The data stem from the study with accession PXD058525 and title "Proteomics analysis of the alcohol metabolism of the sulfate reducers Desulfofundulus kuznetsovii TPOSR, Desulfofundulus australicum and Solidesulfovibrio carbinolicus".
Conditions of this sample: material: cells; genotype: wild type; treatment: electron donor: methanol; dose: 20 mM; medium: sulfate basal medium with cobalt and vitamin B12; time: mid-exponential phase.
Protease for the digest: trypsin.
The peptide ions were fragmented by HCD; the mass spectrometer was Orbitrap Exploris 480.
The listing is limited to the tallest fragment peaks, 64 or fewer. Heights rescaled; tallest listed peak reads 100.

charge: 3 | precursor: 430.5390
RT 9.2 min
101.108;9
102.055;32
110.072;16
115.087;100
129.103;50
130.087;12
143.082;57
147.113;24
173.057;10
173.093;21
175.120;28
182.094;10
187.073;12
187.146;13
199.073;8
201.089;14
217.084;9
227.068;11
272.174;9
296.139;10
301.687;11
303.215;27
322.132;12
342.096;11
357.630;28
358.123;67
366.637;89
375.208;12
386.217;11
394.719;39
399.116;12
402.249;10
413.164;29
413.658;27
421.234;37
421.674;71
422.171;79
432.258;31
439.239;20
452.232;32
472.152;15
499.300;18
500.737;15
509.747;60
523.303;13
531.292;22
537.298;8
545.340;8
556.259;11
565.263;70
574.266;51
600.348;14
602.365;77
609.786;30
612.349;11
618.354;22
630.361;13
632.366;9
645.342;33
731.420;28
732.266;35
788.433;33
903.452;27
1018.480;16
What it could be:
1. AAEDDGEGIEKR (confidence 99%)
Modifications: none
Calculated monoisotopic mass: 1288.5895 Da
Mass error: +4.4 ppm
Intensity explained: 46%
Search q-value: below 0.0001
From protein: DNA repair protein RecN (C3Y92_00310, A0A4P6HG89)
Position in protein: 274-285
Order not shown by the fragments: G6-E7
Fragment ions:
immonium K 101.108
immonium E 102.055
a2 115.087
b2 143.082
DG internal 173.057
AE-28 internal 173.093
y1 175.120
GE internal 187.073
AE internal 201.089
y5^2+ 301.687
y2 303.215
y7^2+ 394.719
y3 432.258
y8^2+ 452.232
y9-18^2+ 500.737
y9^2+ 509.747
y4 545.340
y10-18^2+ 565.263
y10^2+ 574.266
y5 602.365
y11^2+ 609.786
y7 788.433
y8 903.452
y9 1018.480